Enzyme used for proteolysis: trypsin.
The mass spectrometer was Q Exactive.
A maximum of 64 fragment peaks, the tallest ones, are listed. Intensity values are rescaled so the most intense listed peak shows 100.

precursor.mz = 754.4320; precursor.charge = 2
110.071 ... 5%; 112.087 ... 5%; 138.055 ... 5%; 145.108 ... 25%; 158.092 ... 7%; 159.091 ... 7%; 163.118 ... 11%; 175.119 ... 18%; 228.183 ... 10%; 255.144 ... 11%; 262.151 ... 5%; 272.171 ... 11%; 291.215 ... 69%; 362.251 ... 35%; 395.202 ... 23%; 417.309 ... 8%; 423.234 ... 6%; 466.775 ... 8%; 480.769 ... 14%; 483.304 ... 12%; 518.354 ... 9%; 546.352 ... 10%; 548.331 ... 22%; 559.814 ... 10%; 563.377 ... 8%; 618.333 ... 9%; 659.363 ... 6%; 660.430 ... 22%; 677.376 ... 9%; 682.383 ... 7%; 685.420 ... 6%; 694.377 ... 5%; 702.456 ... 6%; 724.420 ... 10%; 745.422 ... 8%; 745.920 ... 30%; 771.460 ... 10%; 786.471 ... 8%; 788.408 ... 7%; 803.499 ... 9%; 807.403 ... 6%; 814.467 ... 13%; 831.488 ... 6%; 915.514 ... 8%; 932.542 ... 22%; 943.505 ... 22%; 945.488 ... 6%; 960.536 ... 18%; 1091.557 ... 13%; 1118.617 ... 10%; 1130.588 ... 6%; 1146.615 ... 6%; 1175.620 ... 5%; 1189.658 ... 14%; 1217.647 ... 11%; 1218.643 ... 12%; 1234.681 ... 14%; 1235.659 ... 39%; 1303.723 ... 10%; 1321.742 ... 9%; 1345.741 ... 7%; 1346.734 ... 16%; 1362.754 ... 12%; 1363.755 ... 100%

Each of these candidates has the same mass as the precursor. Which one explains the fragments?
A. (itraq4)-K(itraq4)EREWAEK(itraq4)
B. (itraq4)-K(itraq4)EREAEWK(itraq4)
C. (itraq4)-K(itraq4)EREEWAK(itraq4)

Choose C, (itraq4)-K(itraq4)EREEWAK(itraq4). Per candidate, the matched b and y ions number 8 for A, 8 for B and 13 for C.

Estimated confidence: 99%
Identified fragments:
112.087	imm R-NH3
145.108	intact tag
159.091	imm W
291.215	y1
362.251	y2
395.202	y5-NH3++
417.309	b1
480.769	b5++
518.354	a2
546.352	b2
548.331	y3
659.363	y4-H2O
677.376	y4
685.420	b3-NH3
702.456	b3
745.422	precursor-H2O++
745.920	precursor-NH3++
788.408	y5-H2O
803.499	a4
814.467	b4-NH3
831.488	b4
932.542	a5
943.505	b5-NH3
945.488	y6-NH3
960.536	b5
1091.557	y7
1118.617	a6
1146.615	b6
1189.658	a7
1217.647	b7
1218.643	b7 13C